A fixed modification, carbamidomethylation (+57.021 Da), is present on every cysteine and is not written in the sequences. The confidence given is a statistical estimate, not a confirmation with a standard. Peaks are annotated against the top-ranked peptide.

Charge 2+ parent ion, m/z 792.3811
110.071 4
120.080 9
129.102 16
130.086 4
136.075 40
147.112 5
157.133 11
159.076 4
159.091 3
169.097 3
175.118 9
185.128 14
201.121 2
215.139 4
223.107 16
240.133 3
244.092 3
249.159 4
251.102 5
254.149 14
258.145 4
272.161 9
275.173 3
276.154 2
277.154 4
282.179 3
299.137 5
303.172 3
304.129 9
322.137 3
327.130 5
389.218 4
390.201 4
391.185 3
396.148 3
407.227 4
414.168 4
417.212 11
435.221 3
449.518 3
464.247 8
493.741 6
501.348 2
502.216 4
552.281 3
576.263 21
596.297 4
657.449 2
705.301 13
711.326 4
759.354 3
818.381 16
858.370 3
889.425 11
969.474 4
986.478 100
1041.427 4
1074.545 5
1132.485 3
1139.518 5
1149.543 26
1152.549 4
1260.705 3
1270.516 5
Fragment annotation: 129.102 y1-H2O+ | 130.086 y1-NH3+ | 136.075 Imm-Y | 147.112 y1+ | 157.133 a2+ | 159.076 int. AS | 169.097 int. PA | 185.128 b2+ | 223.107 int. SY-CO | 244.092 int. QD | 251.102 int. SY | 254.149 b3-H2O+ | 258.145 y2-H2O+ | 272.161 b3+ | 276.154 y2+ | 282.179 int. PAL | 299.137 int. YY-CO | 304.129 int. ASY-H2O | 322.137 int. ASY | 327.130 int. YY | 391.185 y3+ | 407.227 a4+ | 417.212 b4-H2O+ | 435.221 b4+ | 493.741 y9++ | 502.216 y4-NH3+ | 576.263 y5+ | 705.301 y6+ | 818.381 y7+ | 889.425 y8+ | 986.478 y9+ | 1149.543 y10+
Best candidate: LASYYPALEGQDEK (prob. 99%)
Calculated mass: 1582.7515 Da
Bond coverage: 11 of 13
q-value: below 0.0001
Observed mass: 1582.748 Da
Order not fixed by the main ion series: L1-A2, G10-Q11

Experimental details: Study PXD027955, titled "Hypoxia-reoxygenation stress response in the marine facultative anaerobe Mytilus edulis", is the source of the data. The sample comes from Mytilus edulis. Experimental condition: material: digestive gland mitochondria; extract: phosphoprotein enrichment; treatment: hypoxia-reoxygenation (10 min anoxia, 15 min reoxygenation). Proteins were cut into peptides with trypsin. The mass spectrometer used for acquisition was Q Exactive.